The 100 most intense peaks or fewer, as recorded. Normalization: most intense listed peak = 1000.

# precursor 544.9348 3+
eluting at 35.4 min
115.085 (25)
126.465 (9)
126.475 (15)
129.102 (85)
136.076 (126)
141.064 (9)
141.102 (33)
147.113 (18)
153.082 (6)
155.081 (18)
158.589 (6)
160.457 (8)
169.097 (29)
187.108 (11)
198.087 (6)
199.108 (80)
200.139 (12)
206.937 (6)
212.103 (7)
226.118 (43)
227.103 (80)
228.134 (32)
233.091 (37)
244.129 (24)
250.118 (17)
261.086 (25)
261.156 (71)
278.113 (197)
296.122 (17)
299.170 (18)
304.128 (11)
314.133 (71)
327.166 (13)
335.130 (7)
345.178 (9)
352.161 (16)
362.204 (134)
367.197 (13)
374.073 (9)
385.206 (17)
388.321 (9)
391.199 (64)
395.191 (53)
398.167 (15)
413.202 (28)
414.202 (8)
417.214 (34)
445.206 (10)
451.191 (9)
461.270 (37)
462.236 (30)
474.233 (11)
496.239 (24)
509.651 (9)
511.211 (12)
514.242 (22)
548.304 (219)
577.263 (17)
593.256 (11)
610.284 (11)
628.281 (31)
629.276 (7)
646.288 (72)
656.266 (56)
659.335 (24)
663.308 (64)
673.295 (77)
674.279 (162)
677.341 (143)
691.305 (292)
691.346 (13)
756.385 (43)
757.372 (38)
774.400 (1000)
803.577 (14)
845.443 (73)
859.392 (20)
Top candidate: YNLAN[+0.9840]GGPAPESVTNK
ID confidence: 98%
Alternatives: none found
Mods: deamidation on N5
Molecular formula: C70H109N19O26
Error: +2.1 ppm
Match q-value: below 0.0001
Protein: Phosphoglucomutase (SMACR_04221, A0A8S8ZTC5)
Neutral mass: 1631.783 Da
Peak labels: y1 +K at 147.113, y2 +N at 261.156, y3 +T at 362.204, y4 +V at 461.270, y5 +S at 548.304, y6 +E at 677.341, y7 +P at 774.400, y8 +A at 845.443, b2 +YN at 278.113, b3 +L at 391.199, b4 +A at 462.236, b5 +N[+0.9840] at 577.263, b7 +GG at 691.305, b9 +PA at 859.392, y1-H2O at 129.102, y2-NH3 at 244.129, y3-NH3 at 345.178, y6-H2O at 659.335, y7-H2O at 756.385, y7-NH3 at 757.372, b2-NH3 at 261.086, b4-NH3 at 445.206, b7-H2O at 673.295, b7-NH3 at 674.279, a2 at 250.118, a7 at 663.308, internal-PA-CO at 141.102, internal-GP at 155.081, internal-PA at 169.097, internal-SV at 187.108, internal-PE-CO at 199.108, internal-NL-CO at 200.139, internal-GGP at 212.103, internal-GPA at 226.118, internal-PE at 227.103, internal-NL at 228.134, internal-PES-H2O at 296.122, internal-NLA at 299.170, internal-PES at 314.133, internal-PAPE at 395.191, internal-PESV at 413.202, internal-NLAN[+0.9840] at 414.202, Imm-Y at 136.076

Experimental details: The sample comes from Sordaria macrospora. Recorded for this sample: strain: R19027 (wild type); genotype: wild type; genome: PRJNA391581; material: mycelium; time: 7 days; medium: BMM liquid medium; method: trypsin digestion, pH 8. The protein sample was treated with trypsin for digestion.